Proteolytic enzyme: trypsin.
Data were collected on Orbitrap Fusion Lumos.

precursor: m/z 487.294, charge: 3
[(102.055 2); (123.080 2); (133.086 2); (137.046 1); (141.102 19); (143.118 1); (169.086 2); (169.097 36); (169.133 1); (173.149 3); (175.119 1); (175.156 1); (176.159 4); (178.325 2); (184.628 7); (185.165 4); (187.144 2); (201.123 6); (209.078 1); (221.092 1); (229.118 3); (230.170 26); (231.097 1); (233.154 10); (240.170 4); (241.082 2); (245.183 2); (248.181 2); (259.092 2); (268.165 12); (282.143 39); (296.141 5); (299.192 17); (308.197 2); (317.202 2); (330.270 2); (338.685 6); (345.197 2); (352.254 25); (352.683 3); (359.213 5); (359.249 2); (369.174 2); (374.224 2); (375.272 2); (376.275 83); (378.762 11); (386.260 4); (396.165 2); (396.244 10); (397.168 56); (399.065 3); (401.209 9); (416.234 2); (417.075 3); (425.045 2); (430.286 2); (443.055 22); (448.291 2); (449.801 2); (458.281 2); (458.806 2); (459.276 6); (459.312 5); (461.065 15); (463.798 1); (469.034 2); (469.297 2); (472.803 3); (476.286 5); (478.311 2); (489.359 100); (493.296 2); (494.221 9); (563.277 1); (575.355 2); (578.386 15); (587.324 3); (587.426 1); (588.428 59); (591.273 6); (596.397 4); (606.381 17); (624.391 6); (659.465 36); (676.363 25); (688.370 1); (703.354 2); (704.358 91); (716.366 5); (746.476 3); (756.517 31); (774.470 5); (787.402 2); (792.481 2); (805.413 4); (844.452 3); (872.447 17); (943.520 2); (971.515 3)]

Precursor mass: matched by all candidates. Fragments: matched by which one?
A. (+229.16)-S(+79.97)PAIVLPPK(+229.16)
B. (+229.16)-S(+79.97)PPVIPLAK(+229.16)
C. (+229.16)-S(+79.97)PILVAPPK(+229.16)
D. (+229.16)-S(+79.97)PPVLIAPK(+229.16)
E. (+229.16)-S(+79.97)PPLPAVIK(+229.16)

The answer is E.

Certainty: 0.99
Fragment matches: 489.359 -> y2 | 704.358 -> b4 | 376.275 -> y1 | 588.428 -> y3 | 397.168 -> b1 | 169.097 -> int PA | 659.465 -> y4 | 756.517 -> y5 | 230.170 -> whole tag | 676.363 -> a4 | 141.102 -> int PA-CO | 872.447 -> b6 | 606.381 -> b4-H3PO4 | 268.165 -> int PAV | 378.762 -> y5 2+ | 396.244 -> b2-H3PO4 | 494.221 -> b2 | 591.273 -> b3 | 476.286 -> int PPLPA | 774.470 -> b6-H3PO4 | 971.515 -> b7 | 844.452 -> a6 | 493.296 -> b3-H3PO4 | 245.183 -> y2 2+ | 359.249 -> y1-NH3 | 575.355 -> int PPLPAV | 369.174 -> a1 | 943.520 -> a7 | 308.197 -> int PPL | 563.277 -> a3